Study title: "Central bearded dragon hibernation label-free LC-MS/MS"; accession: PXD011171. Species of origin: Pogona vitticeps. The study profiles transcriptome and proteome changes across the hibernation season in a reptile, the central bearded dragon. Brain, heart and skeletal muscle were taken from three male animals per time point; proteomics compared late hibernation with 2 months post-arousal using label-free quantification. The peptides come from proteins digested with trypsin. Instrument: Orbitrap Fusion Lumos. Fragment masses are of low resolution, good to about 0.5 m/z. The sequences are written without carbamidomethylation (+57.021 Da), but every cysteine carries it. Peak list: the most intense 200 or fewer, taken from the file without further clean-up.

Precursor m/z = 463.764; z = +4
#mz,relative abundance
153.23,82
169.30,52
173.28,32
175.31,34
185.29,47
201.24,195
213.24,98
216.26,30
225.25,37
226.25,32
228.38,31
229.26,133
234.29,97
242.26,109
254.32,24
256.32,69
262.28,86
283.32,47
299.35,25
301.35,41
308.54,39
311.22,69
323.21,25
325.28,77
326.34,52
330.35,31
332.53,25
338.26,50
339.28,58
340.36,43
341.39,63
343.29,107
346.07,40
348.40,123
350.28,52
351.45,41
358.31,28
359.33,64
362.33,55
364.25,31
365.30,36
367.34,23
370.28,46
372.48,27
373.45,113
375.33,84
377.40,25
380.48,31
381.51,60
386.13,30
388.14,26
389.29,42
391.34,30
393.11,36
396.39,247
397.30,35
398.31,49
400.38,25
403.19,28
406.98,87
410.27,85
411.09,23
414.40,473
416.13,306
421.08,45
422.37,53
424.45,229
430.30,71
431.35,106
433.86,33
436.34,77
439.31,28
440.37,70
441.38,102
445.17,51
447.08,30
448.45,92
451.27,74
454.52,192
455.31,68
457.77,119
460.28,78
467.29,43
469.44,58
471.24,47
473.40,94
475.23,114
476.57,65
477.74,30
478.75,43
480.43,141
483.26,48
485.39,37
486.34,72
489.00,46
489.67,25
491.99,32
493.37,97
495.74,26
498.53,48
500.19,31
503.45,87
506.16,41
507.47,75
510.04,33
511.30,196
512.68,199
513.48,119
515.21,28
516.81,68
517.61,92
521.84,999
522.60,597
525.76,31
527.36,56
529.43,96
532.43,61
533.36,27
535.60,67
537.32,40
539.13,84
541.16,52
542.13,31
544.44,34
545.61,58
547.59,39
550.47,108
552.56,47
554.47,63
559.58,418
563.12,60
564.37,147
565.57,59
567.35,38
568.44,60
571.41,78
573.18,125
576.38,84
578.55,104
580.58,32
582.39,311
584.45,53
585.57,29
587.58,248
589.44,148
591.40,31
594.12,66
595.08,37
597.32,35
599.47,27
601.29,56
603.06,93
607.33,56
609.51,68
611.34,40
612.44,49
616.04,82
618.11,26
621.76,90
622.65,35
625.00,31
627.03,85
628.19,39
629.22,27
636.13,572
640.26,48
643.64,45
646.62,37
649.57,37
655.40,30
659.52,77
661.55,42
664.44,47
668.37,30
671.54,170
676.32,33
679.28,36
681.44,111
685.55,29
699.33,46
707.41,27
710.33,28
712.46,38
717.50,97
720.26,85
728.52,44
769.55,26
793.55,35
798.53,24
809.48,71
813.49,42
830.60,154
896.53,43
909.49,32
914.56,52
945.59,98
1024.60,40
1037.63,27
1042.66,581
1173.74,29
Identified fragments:
y2	234.29
b2	242.26
b3	343.29
y3	362.33
b4	414.40
y7++	416.13
y11+++	424.45
b9++	454.52
y8++	473.40
y4	475.23
b5-H2O	493.37
b5	511.30
y9++	521.84
b11-H2O++	559.58
b6-H2O	564.37
b6-H2O M+1	565.57
y10-H2O++	578.55
b6	582.39
y10++	587.58
y5	589.44
y11-H2O++	627.03
y11++	636.13
y12++	671.54
y6	717.50
y13++	720.26
y7	830.60
y8	945.59
y9	1042.66
y10	1173.74
Possible peptides:
- LQTAPAPMPDLKNIKSK	very high
Chemical formula: C82H142N22O24S
Cleavages seen: 14 of 16
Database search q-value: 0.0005
Taxon: Pogona vitticeps
Residues the ladder does not order: L1-Q2, S16-K17